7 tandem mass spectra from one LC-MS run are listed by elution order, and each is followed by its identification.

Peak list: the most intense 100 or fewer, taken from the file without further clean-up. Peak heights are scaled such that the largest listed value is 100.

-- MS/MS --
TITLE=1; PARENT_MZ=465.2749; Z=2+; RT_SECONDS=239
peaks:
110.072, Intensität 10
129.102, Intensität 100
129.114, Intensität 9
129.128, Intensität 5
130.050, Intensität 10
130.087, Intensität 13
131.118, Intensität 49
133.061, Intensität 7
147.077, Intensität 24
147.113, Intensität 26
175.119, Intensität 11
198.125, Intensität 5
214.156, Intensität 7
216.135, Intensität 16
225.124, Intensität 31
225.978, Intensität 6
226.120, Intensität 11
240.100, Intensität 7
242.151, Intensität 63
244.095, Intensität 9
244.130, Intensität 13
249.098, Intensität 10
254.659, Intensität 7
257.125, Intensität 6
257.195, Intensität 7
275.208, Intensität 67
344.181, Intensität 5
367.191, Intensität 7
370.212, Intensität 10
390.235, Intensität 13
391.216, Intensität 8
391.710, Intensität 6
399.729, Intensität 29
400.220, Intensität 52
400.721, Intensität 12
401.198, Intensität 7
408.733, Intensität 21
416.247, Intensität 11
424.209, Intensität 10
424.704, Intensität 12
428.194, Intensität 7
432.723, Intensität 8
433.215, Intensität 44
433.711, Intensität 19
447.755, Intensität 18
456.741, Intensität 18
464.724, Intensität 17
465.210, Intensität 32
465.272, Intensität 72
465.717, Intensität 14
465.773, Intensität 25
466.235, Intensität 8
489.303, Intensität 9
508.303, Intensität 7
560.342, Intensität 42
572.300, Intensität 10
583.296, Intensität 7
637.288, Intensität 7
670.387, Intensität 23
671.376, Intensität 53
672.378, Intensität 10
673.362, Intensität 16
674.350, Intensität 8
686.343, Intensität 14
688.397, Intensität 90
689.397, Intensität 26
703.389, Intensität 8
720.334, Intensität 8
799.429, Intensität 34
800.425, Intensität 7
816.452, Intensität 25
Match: IQQAVDKK
Confidence: 0.99
Peak annotations:
147.113 → y1
275.208 → y2
390.235 → y3
489.303 → y4
560.342 → y5
688.397 → y6
816.452 → y7
408.733 → y7++
242.151 → b2
370.212 → b3
129.102 → y1-H2O
130.087 → y1-NH3
257.195 → y2-H2O
670.387 → y6-H2O
671.376 → y6-NH3
799.429 → y7-NH3
399.729 → y7-H2O++
400.220 → y7-NH3++
225.124 → b2-NH3
214.156 → a2
465.272 → precursor++
216.135 → int. DK-CO
244.130 → int. DK
257.125 → int. QQ
400.721 → y7-NH3++ isotope
465.773 → precursor++ isotope
672.378 → y6-NH3 isotope
689.397 → y6 isotope
800.425 → y7-NH3 isotope

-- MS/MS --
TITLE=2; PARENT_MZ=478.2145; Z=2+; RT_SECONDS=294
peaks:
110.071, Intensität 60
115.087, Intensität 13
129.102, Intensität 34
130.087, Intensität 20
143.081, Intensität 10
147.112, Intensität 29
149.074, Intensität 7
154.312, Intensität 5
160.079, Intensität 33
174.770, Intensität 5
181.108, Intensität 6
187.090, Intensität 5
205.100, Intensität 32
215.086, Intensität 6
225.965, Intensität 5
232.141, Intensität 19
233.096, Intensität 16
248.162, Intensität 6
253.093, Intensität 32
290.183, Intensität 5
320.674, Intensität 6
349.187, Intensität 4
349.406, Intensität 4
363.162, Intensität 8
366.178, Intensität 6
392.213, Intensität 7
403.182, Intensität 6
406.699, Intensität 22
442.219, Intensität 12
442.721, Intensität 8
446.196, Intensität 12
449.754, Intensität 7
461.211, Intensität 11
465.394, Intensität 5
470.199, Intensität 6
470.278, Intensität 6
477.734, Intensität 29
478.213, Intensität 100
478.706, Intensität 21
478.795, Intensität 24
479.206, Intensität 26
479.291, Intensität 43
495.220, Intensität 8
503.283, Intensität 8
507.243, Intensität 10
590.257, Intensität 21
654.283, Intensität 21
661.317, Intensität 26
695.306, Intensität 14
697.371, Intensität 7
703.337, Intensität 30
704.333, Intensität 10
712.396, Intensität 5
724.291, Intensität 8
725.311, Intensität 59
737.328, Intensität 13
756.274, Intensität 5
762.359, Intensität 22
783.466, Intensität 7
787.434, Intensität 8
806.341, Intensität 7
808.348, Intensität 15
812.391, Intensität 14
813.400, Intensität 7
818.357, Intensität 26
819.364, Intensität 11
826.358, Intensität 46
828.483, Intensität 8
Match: HDIEGGDGR
Confidence: 0.99
Peak annotations:
232.141 → y2
461.211 → y5
590.257 → y6
703.337 → y7
818.357 → y8
253.093 → b2
366.178 → b3
495.220 → b4
724.291 → b7
478.213 → precursor++
110.071 → immonium H
819.364 → y8 isotope
Likely also present: MTAM[+15.9949]DSASK (2+), giving y1 147.112, b2 233.096, y4 392.213, y5 507.243, y7 725.311, y8 826.358

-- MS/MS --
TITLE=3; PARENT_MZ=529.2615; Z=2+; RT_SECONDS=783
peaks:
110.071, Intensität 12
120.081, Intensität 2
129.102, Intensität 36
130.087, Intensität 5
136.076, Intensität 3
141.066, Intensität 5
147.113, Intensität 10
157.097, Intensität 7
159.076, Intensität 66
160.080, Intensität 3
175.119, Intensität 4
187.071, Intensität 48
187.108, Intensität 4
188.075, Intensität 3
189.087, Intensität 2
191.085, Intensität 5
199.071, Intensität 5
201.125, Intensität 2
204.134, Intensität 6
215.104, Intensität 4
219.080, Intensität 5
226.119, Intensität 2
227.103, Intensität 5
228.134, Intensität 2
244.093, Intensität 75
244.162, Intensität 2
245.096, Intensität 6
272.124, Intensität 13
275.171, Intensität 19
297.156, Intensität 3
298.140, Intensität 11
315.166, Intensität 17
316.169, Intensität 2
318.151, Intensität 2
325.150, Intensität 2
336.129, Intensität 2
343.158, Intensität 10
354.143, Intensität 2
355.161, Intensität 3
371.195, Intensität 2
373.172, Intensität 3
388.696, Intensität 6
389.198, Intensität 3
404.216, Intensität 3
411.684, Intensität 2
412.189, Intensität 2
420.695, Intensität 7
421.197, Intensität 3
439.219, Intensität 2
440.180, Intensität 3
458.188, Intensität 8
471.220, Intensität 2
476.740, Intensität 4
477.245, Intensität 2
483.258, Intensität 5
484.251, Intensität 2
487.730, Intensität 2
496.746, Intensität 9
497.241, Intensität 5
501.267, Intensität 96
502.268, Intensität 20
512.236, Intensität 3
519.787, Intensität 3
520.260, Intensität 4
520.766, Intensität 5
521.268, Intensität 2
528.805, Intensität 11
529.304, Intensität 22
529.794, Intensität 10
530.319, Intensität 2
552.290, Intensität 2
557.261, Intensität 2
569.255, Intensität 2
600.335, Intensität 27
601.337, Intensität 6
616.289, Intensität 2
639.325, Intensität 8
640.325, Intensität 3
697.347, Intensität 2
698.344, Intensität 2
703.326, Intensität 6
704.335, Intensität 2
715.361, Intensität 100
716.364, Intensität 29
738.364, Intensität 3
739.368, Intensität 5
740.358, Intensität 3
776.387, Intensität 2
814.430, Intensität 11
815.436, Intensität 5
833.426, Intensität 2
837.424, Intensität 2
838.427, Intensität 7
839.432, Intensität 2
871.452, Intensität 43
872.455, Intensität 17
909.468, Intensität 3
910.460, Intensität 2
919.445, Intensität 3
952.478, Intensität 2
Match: DAGVDVPEAGK
Confidence: 0.99
Peak annotations:
147.113 → y1
204.134 → y2
275.171 → y3
404.216 → y4
501.267 → y5
600.335 → y6
715.361 → y7
814.430 → y8
871.452 → y9
187.071 → b2
244.093 → b3
343.158 → b4
458.188 → b5
557.261 → b6
129.102 → y1-H2O
130.087 → y1-NH3
187.108 → y2-NH3
483.258 → y5-H2O
697.347 → y7-H2O
325.150 → b4-H2O
440.180 → b5-H2O
159.076 → a2
315.166 → a4
520.260 → precursor-H2O++
157.097 → int. GV
215.104 → int. VD
227.103 → int. PE
228.134 → int. AGV
272.124 → int. GVD
298.140 → int. PEA
355.161 → int. PEAG
371.195 → int. GVDV
160.080 → a2 isotope
188.075 → b2 isotope
245.096 → b3 isotope
316.169 → a4 isotope
502.268 → y5 isotope
520.766 → precursor-H2O++ isotope
521.268 → precursor-H2O++ 2nd isotope
601.337 → y6 isotope
716.364 → y7 isotope
815.436 → y8 isotope
872.455 → y9 isotope

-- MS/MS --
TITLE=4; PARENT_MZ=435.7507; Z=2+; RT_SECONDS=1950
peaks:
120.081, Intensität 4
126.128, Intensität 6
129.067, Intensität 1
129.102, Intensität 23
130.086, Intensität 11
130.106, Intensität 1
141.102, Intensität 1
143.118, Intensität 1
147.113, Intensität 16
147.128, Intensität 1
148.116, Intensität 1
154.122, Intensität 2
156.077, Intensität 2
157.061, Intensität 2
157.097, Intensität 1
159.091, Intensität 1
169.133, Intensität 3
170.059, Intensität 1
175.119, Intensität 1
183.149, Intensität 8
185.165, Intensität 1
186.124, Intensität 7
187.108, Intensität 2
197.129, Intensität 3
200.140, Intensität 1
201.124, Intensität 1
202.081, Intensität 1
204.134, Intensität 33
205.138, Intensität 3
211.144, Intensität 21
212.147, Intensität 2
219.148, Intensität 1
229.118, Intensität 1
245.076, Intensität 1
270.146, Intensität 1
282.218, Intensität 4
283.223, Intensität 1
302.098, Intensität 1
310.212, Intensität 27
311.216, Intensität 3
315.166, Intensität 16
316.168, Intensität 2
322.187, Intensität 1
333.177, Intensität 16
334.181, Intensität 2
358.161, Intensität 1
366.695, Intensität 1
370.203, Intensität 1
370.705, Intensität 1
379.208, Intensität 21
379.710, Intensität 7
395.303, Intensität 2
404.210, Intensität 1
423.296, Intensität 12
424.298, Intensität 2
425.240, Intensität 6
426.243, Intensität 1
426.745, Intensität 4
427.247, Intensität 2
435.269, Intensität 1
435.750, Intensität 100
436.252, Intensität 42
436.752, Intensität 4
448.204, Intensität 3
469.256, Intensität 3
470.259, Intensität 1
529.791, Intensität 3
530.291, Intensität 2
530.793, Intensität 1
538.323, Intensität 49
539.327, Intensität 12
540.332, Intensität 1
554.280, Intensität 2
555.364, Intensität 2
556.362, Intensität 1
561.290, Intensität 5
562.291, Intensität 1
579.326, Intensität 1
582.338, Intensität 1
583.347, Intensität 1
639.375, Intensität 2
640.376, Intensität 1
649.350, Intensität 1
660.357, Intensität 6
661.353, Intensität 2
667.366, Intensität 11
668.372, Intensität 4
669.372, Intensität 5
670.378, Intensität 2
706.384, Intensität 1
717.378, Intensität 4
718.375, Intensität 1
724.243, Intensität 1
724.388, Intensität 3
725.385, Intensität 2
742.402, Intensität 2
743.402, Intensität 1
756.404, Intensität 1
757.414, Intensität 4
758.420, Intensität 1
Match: LPVDEAVK
Confidence: 0.98
Peak annotations:
147.113 → y1
561.290 → y5
660.357 → y6
757.414 → y7
379.208 → y7++
211.144 → b2
310.212 → b3
425.240 → b4
554.280 → b5
724.388 → b7
129.102 → y1-H2O
130.086 → y1-NH3
370.203 → y7-H2O++
706.384 → b7-H2O
183.149 → a2
282.218 → a3
426.745 → precursor-H2O++
435.750 → precursor++
130.106 → y1-H2O isotope
148.116 → y1 isotope
212.147 → b2 isotope
283.223 → a3 isotope
311.216 → b3 isotope
370.705 → y7-H2O++ isotope
379.710 → y7++ isotope
426.243 → b4 isotope
427.247 → precursor-H2O++ isotope
436.252 → precursor++ isotope
436.752 → precursor++ 2nd isotope
562.291 → y5 isotope
725.385 → b7 isotope
758.420 → y7 isotope

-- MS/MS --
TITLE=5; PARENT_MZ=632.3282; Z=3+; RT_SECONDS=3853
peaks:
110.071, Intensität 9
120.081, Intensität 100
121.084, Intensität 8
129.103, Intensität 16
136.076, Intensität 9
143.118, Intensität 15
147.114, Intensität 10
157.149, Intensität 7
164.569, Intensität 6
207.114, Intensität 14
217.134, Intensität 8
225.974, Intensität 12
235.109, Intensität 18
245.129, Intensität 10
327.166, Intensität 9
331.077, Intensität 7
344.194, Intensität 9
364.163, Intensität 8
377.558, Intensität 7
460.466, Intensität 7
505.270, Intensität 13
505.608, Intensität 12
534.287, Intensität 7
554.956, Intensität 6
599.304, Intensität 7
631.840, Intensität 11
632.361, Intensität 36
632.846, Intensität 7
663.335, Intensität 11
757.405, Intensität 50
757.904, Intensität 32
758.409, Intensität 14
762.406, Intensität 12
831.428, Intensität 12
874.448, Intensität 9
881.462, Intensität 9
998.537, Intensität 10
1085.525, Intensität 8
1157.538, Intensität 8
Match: FSFPFLASHVVSVSENK
Confidence: 0.90
Peak annotations:
147.114 → y1
663.335 → y6
762.406 → y7
998.537 → y9
757.405 → y14++
874.448 → y16++
235.109 → b2
129.103 → y1-H2O
534.287 → y10-H2O++
364.163 → b3-H2O
207.114 → a2
217.134 → int. FP-CO
245.129 → int. FP
110.071 → immonium H
120.081 → immonium F
121.084 → immonium F isotope
757.904 → y14++ isotope
758.409 → y14++ 2nd isotope

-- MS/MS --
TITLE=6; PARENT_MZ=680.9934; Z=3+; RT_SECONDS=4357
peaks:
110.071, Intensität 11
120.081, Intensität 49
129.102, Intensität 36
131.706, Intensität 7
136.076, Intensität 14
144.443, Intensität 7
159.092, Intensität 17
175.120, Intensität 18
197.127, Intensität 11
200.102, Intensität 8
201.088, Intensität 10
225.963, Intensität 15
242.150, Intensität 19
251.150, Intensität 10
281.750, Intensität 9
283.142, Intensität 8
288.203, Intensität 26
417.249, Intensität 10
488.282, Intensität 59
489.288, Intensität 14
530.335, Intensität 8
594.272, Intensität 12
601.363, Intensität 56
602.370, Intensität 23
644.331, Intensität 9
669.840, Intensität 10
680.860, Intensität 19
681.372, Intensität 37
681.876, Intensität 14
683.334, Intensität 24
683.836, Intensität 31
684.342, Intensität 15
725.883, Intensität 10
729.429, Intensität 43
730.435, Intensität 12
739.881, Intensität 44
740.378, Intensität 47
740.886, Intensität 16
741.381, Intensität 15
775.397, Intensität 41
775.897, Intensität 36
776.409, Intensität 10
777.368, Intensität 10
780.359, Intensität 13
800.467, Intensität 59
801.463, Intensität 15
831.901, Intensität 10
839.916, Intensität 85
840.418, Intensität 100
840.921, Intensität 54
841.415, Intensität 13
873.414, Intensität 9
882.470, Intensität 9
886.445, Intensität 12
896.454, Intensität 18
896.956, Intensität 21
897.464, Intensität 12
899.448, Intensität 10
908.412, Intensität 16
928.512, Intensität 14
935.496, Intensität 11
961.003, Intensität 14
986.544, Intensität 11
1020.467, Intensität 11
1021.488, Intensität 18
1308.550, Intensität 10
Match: LHPDMWQIFDNPVDWK
Confidence: 0.90
Peak annotations:
644.331 → y5
873.414 → y7
1020.467 → y8
251.150 → b2
594.272 → b5
780.359 → b6
908.412 → b7
1021.488 → b8
129.102 → y1-H2O
740.378 → y6-H2O
110.071 → immonium H
120.081 → immonium F
159.092 → immonium W
741.381 → y6-H2O isotope
Likely also present: KIEGDVTEIHDQIAELQAQIAELR (4+), giving y1 175.120, y2 288.203, y3 417.249, y4 488.282, y5 601.363, y6 729.429, y7 800.467

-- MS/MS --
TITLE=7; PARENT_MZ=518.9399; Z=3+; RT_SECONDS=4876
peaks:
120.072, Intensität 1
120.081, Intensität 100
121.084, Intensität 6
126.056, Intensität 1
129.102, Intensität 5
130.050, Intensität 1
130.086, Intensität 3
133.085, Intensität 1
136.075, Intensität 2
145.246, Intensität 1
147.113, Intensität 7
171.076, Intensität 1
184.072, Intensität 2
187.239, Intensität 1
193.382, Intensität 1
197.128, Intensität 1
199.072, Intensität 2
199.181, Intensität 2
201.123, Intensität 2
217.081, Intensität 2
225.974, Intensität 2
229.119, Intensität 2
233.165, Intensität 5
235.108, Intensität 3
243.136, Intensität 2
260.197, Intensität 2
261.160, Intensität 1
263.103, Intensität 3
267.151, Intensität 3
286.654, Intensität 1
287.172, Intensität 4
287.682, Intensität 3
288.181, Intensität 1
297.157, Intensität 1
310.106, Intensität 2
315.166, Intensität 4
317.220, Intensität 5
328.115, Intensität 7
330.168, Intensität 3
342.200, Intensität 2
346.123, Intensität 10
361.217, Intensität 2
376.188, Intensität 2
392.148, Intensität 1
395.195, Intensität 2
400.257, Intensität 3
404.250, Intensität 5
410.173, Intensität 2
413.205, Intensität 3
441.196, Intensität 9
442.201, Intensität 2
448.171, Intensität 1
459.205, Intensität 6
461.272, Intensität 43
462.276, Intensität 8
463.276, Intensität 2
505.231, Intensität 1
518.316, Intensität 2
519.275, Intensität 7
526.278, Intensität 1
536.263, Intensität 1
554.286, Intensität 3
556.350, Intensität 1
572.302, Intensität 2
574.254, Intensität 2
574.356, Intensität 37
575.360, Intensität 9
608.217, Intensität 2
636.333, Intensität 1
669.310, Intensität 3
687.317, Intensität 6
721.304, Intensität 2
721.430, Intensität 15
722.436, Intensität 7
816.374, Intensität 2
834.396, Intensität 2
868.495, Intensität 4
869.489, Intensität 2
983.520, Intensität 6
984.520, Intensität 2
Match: ESEIIDFFLGSGLK
Confidence: 0.99
Peak annotations:
147.113 → y1
260.197 → y2
317.220 → y3
404.250 → y4
461.272 → y5
574.356 → y6
287.682 → y6++
721.430 → y7
361.217 → y7++
868.495 → y8
983.520 → y9
217.081 → b2
346.123 → b3
459.205 → b4
687.317 → b6
834.396 → b7
129.102 → y1-H2O
130.086 → y1-NH3
556.350 → y6-H2O
199.072 → b2-H2O
328.115 → b3-H2O
441.196 → b4-H2O
554.286 → b5-H2O
669.310 → b6-H2O
816.374 → b7-H2O
201.123 → int. ID-CO
229.119 → int. ID
233.165 → int. FL-CO
235.108 → int. DF-CO
243.136 → int. EI
261.160 → int. FL
263.103 → int. DF
315.166 → int. LGSG
330.168 → int. SEI
342.200 → int. IID
376.188 → int. IDF
410.173 → int. DFF
120.081 → immonium F
121.084 → immonium F isotope
288.181 → y6++ isotope
442.201 → b4-H2O isotope
462.276 → y5 isotope
463.276 → y5 2nd isotope
575.360 → y6 isotope
722.436 → y7 isotope
984.520 → y9 isotope

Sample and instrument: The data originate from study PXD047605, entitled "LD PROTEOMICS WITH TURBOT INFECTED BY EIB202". Taxon: Scophthalmus maximus. Conditions of this sample: material: liver lipid droplets; time: 48 hours post-injection; treatment: PBS injection (control). Proteins were proteolysed with trypsin. Setup: Q Exactive HF, HCD.